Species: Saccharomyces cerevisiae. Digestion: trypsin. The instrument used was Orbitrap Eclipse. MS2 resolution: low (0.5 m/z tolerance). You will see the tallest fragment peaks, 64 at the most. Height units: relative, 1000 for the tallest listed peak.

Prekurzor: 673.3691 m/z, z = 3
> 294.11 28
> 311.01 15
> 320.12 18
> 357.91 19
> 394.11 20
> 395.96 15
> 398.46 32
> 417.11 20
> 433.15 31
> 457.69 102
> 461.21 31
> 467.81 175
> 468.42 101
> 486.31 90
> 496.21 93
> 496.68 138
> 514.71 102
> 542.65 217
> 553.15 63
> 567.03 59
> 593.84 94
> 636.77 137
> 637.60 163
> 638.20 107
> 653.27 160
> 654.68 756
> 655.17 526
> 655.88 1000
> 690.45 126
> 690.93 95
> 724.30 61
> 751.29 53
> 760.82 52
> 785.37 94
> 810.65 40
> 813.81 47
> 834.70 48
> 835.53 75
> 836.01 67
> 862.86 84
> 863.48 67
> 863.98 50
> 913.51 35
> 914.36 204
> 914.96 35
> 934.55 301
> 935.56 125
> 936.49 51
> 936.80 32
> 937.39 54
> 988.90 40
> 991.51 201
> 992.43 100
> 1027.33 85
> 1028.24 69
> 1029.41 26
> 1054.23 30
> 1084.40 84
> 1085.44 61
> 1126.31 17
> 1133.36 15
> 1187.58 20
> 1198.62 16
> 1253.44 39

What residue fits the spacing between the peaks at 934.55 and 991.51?
The gap amounts to 56.96; the matching residue is glycine (G) at residue mass 57.02.

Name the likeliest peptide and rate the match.
GHFVYFYIGPLAFLVFK
Match confidence: 99%

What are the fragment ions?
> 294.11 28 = y2
> 311.01 15 = unknown
> 320.12 18 = unknown
> 357.91 19 = unknown
> 394.11 20 = unknown
> 395.96 15 = unknown
> 398.46 32 = unknown
> 417.11 20 = unknown
> 433.15 31 = unknown
> 457.69 102 = b7^2+
> 461.21 31 = unknown
> 467.81 175 = y8^2+
> 468.42 101 = unknown
> 486.31 90 = unknown
> 496.21 93 = unknown
> 496.68 138 = y9^2+
> 514.71 102 = b8^2+
> 542.65 217 = b9^2+
> 553.15 63 = unknown
> 567.03 59 = unknown
> 593.84 94 = unknown
> 636.77 137 = unknown
> 637.60 163 = unknown
> 638.20 107 = unknown
> 653.27 160 = y5
> 654.68 756 = y16^3+
> 655.17 526 = unknown
> 655.88 1000 = unknown
> 690.45 126 = unknown
> 690.93 95 = unknown
> 724.30 61 = y6
> 751.29 53 = b6
> 760.82 52 = unknown
> 785.37 94 = unknown
> 810.65 40 = unknown
> 813.81 47 = unknown
> 834.70 48 = unknown
> 835.53 75 = unknown
> 836.01 67 = unknown
> 862.86 84 = b15^2+
> 863.48 67 = unknown
> 863.98 50 = unknown
> 913.51 35 = unknown
> 914.36 204 = b7
> 914.96 35 = unknown
> 934.55 301 = y8
> 935.56 125 = y8 M+1
> 936.49 51 = unknown
> 936.80 32 = unknown
> 937.39 54 = unknown
> 988.90 40 = unknown
> 991.51 201 = y9
> 992.43 100 = y9 M+1
> 1027.33 85 = b8
> 1028.24 69 = b8 M+1
> 1029.41 26 = unknown
> 1054.23 30 = unknown
> 1084.40 84 = b9
> 1085.44 61 = b9 M+1
> 1126.31 17 = unknown
> 1133.36 15 = unknown
> 1187.58 20 = unknown
> 1198.62 16 = unknown
> 1253.44 39 = unknown

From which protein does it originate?
Dynein light chain 1, cytoplasmic (DYN2, Q02647), residues 74 to 90.

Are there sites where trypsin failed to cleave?
No missed cleavages.

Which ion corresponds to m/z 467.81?
The peak at m/z 467.81 is the ion y8^2+, which here means the last 8 residues (PLAFLVFK), charge 2+.